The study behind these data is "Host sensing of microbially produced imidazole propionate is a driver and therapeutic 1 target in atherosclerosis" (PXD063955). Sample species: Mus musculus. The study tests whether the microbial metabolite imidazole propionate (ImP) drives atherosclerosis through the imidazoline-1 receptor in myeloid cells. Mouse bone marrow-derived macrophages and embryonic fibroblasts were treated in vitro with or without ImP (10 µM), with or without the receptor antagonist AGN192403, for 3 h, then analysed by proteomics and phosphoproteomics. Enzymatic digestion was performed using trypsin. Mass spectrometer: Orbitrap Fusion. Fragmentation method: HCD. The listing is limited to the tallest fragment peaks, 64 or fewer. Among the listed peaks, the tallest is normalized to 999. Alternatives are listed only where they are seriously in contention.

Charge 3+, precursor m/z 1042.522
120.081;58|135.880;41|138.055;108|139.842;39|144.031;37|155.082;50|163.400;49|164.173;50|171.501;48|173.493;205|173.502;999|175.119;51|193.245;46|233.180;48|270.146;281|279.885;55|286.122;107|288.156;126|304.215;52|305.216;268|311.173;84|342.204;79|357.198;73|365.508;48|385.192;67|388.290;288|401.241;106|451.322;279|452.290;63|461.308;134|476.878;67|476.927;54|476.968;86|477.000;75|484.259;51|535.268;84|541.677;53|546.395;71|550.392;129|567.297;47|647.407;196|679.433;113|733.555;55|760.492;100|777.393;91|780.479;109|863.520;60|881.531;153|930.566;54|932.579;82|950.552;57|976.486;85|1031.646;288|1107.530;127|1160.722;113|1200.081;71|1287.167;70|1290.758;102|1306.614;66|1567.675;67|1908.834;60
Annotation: 175.119 (y1 +R); 535.268 (y4 +TC[Carbamidomethyl]V); 777.393 (y6 +LE); 976.486 (y8 +AQ); 1107.530 (y9 +M); 1567.675 (y13); 1306.614 (y19++); 288.156 (b3 +SSI); 401.241 (b4 +L); 1160.722 (b8); 270.146 (b3-H2O); 305.216 (intact tag)
Proposed sequence: SSILLDVK[TMTpro]PWDDETDMAQLETC[Carbamidomethyl]VR (0.90)
PTMs: a TMTpro tag on K8 and carbamidomethylation on C22
Calculated monoisotopic mass: 3124.5381 Da
Intensity explained: 22%
Bond coverage: 10 of 23
Stretches of unproven order: S1-I3, D6-K8, P9-D11, D12-D15, A17-Q18, L19-E20, T21-V23